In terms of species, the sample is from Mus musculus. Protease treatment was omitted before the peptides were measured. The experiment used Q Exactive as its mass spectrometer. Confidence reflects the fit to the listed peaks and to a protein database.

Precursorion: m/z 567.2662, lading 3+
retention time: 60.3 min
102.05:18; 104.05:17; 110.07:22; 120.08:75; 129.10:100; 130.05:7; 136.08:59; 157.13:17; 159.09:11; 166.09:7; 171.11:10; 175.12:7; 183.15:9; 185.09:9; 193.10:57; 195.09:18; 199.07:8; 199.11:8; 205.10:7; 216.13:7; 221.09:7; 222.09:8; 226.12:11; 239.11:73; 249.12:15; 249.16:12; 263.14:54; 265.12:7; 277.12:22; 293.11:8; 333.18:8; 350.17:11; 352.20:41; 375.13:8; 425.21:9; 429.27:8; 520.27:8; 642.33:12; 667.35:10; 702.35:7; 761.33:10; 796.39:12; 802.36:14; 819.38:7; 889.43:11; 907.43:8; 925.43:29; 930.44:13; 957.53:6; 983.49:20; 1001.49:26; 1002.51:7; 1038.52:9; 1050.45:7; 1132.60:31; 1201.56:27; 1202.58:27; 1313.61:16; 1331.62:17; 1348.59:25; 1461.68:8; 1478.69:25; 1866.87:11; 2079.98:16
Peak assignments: 166.09 y1 +F | 263.14 y2 +P | 350.17 y3 +S | 702.35 y6 +HSK | 1348.59 y12 | 1461.68 y13 +L | 239.11 b2 +TH | 352.20 b3 +L | 104.05 imm M | 110.07 imm H | 120.08 imm F
First choice: THLPTAMMDHSKSPF
Posterior probability: 90%
Lower-ranked matches: none close
Modified residues: none
Chemical formula: C74H114N20O22S2
Calculated monoisotopic mass: 1698.7858 Da
Share of listed intensity explained: 29%
From protein: Sulfotransferase 1B1 (Sult1b1, Q9QWG7)
Stretches of unproven order: T1-H2, P4-D9, H10-K12